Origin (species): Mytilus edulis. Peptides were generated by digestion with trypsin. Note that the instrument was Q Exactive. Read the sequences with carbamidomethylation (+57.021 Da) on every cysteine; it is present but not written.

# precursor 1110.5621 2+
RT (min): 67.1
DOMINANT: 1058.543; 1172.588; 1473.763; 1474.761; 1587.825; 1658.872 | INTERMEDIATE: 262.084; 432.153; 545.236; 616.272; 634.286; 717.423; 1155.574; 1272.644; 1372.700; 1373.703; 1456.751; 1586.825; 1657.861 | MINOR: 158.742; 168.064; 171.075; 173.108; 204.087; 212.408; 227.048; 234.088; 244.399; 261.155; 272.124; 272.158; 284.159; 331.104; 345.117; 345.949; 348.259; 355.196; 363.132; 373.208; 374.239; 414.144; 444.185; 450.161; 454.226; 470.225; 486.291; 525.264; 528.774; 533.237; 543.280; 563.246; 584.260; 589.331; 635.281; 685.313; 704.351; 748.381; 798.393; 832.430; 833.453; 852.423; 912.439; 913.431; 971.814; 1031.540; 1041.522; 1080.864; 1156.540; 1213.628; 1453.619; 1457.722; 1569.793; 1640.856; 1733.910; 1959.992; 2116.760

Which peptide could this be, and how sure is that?
TCTSLAITTVNPEDKSQLNK
How sure: 99%
Competing matches: none close

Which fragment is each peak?
234.09  a2
261.16  y2
262.08  b2
272.16  int SLA
345.12  b3-H2O
363.13  b3
373.21  int TSLA
374.24  y3
432.15  b4-H2O
450.16  b4
470.23  int PEDK
545.24  b5-H2O
563.25  b5
589.33  y5
616.27  b6-H2O
634.29  b6
685.31  int PEDKSQ
717.42  y6
1041.52  y9-NH3
1058.54  y9
1155.57  y10-NH3
1172.59  y10
1372.70  y12
1373.70  y12 isotope
1473.76  y13
1474.76  y13 isotope
1569.79  y14-NH3
1586.83  y14
1587.83  y14 isotope
1640.86  y15-NH3
1657.86  y15
1959.99  b18